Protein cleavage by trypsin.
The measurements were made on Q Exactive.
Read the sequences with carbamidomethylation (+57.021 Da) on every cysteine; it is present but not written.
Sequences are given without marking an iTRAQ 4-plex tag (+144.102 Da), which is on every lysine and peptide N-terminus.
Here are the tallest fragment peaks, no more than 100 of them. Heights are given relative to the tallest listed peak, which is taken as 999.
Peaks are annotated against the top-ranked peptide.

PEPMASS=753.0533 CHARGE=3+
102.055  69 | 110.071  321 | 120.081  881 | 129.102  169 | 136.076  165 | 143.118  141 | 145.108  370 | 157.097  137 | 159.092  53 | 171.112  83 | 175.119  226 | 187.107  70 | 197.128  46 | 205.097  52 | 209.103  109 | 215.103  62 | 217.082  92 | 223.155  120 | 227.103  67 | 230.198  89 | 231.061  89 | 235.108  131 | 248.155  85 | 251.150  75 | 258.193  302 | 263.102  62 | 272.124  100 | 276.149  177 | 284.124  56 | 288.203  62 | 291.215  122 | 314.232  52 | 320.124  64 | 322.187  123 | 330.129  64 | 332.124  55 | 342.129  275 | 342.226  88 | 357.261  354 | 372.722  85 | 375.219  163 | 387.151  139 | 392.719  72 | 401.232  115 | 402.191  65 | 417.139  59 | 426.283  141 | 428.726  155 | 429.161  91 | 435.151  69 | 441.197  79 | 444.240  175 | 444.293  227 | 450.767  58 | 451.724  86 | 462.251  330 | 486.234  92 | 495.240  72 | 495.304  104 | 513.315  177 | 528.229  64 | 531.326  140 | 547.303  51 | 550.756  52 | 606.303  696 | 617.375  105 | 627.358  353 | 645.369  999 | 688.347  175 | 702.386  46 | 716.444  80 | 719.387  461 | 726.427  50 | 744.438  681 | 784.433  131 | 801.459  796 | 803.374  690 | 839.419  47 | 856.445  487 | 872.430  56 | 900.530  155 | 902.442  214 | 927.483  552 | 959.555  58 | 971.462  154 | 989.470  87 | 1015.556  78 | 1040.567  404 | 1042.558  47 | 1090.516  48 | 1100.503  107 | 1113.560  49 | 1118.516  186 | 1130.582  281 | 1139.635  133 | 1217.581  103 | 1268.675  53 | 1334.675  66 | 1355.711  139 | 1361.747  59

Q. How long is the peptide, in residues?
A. Length: 19 residues.

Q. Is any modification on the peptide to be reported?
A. Modifications to report: none.

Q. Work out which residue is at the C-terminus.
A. R, that is, arginine.

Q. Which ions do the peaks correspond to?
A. 102.06: imm E | 110.07: imm H | 145.11: cleaved tag | 175.12: y1 | 248.16: a1 | 276.15: b1 | 288.20: y2 | 322.19: internal LAH | 342.13: internal PED | 375.22: b2 | 428.73: y7++ | 429.16: internal SPED | 441.20: internal PEDV | 444.24: b3-H2O | 462.25: b3 | 528.23: internal PEDVS | 606.30: y5 | 688.35: b5 | 719.39: y6 | 803.37: b6 | 839.42: y7-NH3 | 856.45: y7 | 902.44: b7 | 927.48: y8 | 971.46: b8-H2O | 989.47: b8 | 1040.57: y9 | 1090.52: a9 | 1100.50: b9-H2O | 1118.52: b9 | 1139.64: y10 | 1217.58: b10 | 1268.68: y11 | 1355.71: y12

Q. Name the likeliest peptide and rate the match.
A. MVSPEDVSEVLAHIGTCLR, probability 99%